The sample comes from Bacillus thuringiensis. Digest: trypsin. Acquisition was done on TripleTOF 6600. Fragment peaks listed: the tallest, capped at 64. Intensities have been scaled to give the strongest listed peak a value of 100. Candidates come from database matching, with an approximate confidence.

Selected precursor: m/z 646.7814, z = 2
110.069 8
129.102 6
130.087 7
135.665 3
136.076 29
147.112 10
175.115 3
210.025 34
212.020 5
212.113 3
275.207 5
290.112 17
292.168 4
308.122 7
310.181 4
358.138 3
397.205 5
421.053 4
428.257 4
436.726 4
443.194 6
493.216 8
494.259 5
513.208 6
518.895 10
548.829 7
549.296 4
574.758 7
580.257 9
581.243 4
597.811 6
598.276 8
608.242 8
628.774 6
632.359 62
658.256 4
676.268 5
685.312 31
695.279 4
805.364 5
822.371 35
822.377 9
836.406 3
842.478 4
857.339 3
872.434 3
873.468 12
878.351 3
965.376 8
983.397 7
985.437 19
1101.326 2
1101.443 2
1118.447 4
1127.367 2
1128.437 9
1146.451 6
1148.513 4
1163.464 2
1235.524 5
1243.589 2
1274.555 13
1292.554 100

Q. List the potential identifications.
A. GSYYHSSNSYK
Estimated probability: 0.99

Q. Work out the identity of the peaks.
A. 1292.554 (p), 685.312 (y6), 136.076 (immonium Y), 985.437 (y8), 290.112 (b3-H2O), 147.112 (y1), 822.377 (y7), 1128.437 (b10-H2O), 608.242 (b5), 493.216 (y8++), 598.276 (y5), 965.376 (b9-H2O), 110.069 (immonium H), 308.122 (b3), 130.087 (y1-NH3), 574.758 (y9++), 983.397 (b9), 129.102 (y1-H2O), 1146.451 (b10), 1235.524 (y10), 397.205 (y3), 292.168 (y2-H2O), 310.181 (y2), 1118.447 (a10), 695.279 (b6), 1148.513 (y9), 878.351 (b8-H2O)